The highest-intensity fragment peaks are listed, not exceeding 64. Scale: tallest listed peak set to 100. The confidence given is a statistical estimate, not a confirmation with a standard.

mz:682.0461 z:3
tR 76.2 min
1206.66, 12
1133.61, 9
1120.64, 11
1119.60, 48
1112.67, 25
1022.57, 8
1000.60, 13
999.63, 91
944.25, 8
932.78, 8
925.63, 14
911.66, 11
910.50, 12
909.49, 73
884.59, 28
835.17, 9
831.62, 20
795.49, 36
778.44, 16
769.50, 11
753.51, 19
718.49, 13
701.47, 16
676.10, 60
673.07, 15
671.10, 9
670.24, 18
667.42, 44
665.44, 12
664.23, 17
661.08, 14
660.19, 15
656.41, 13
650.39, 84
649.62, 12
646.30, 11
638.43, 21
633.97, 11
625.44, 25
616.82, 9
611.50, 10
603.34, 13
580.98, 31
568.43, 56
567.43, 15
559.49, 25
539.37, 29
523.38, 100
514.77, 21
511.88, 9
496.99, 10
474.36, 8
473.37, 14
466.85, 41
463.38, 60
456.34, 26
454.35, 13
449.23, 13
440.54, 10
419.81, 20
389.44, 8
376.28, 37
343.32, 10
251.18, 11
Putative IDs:
- (tmt)-NLAQLN(deam)DIHQQYK(tmt) (secure, 99%)
Mods: a TMT 6/10/11-plex tag on the N-terminus, deamidation on N6 and a TMT 6/10/11-plex tag on K13 | Theoretical neutral mass: 2043.1155 Da | Error: +0.5 ppm | Matched intensity: 49% | Bonds covered: 9 of 12
Fragment matches:
| m/z | ion |
|---|---|
| 376.28 | y1+ +K(tmt) |
| 539.37 | y2+ +Y |
| 667.42 | y3+ +Q |
| 795.49 | y4+ +Q |
| 466.85 | y5++ +H |
| 523.38 | y6++ +I |
| 580.98 | y7++ +D |
| 656.41 | b4+ |
| 769.50 | b5+ +L |
| 884.59 | b6+ +N(deam) |
| 999.63 | b7+ +D |
| 1112.67 | b8+ +I |
| 625.44 | b9++ +H |
| 753.51 | b11++ +QQ |
| 835.17 | b12++ +Y |
| 650.39 | y3-NH3+ |
| 778.44 | y4-NH3+ |
| 638.43 | b4-H2O+ or y8++ |
| 676.10 | prec-H2O+++ |
| 1000.60 | b7+ isotope |

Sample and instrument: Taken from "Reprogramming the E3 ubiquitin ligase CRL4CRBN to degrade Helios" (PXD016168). The sample under study is from Homo sapiens. Sample conditions: run type: fraction series; strain: Jurkat; material: cells; health: T-cell acute lymphoblastic leukemia cell line; time: 4 hours; tmt channels: vehicle (DMSO) x3, ALV1 1 µM, ALV2 1 µM; fraction: 20. Cleavage enzyme: trypsin. For these measurements the instrument was Orbitrap Fusion Lumos and fragmentation was done by CID. Fragment tolerance: 0.5 m/z.